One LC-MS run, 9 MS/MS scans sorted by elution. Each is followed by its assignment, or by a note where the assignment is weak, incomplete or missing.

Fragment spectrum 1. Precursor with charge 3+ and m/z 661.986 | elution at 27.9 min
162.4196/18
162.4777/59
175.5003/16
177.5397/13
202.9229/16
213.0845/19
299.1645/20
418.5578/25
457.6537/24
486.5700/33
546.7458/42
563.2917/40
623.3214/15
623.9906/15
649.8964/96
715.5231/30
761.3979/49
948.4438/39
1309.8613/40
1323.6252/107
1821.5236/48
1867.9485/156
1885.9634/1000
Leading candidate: none found

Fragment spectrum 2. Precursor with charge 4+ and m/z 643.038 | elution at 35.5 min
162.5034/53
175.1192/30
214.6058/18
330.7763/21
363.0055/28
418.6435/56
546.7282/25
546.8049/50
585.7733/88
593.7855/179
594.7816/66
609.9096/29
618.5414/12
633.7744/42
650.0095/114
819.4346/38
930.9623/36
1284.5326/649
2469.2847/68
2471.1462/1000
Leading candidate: none found

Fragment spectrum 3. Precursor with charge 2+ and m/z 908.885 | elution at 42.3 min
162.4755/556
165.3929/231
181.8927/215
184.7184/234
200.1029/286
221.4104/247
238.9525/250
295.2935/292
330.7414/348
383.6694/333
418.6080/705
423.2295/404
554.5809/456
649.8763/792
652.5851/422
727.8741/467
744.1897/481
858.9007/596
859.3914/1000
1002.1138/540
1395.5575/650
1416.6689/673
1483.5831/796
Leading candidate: none found

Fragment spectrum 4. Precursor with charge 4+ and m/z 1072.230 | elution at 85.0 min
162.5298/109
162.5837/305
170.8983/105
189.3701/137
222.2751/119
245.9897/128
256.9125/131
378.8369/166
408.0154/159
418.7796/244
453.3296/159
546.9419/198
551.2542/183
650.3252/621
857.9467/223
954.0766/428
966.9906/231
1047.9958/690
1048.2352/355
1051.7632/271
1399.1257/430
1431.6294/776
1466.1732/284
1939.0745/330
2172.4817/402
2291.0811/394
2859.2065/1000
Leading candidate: unassigned

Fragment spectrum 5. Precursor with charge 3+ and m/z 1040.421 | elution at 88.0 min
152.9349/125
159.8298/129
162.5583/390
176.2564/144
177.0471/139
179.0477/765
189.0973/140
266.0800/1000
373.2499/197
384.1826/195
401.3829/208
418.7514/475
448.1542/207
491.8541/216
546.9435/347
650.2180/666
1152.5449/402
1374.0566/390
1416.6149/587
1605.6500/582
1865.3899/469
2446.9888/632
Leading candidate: unassigned

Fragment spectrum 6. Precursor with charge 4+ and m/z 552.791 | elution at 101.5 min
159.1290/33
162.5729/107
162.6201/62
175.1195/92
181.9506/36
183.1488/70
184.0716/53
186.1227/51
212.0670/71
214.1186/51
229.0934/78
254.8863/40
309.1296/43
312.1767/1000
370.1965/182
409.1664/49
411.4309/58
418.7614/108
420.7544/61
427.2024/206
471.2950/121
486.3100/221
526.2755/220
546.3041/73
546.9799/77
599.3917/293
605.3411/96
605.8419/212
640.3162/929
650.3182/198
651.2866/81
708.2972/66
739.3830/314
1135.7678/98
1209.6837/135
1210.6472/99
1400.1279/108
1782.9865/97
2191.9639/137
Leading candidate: [Gln->pyro-Glu]-QLDPFLQSSTQALQDLKHR
Chance of being right: 60%
Competing matches: none
Annotated peaks:
175.1195 → y1
312.1767 → y2
546.3041 → y9-NH3(2+)
605.3411 → y10(2+)
1209.6837 → y10

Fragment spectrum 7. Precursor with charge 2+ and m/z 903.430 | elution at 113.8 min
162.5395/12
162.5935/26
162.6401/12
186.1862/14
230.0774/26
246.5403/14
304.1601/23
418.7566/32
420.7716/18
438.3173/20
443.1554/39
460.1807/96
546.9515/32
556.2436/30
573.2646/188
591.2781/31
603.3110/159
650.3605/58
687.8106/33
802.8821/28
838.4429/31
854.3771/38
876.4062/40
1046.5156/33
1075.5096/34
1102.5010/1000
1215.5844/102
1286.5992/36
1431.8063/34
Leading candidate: unidentified

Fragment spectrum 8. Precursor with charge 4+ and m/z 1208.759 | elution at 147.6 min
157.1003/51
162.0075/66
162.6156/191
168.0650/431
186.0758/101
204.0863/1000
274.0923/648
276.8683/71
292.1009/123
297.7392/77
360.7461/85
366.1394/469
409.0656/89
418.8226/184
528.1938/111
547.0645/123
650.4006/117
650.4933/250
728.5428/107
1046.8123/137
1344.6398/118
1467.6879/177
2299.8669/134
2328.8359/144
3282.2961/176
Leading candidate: not identified

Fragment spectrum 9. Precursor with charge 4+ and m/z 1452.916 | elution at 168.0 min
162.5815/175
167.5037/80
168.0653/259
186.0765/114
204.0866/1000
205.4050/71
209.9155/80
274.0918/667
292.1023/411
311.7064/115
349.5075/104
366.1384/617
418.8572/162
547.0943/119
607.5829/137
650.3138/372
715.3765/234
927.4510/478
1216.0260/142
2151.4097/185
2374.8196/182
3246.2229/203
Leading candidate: no reliable match

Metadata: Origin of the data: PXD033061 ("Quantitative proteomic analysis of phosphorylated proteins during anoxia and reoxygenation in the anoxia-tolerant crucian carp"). The sample was prepared from Carassius carassius. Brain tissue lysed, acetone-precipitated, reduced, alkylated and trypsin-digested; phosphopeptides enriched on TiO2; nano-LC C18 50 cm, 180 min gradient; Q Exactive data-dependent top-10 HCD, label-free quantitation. Sample conditions: material: brain; extract: phosphopeptides (TiO2 enrichment). The peptides come from proteins digested with trypsin. The measurements were made on Q Exactive.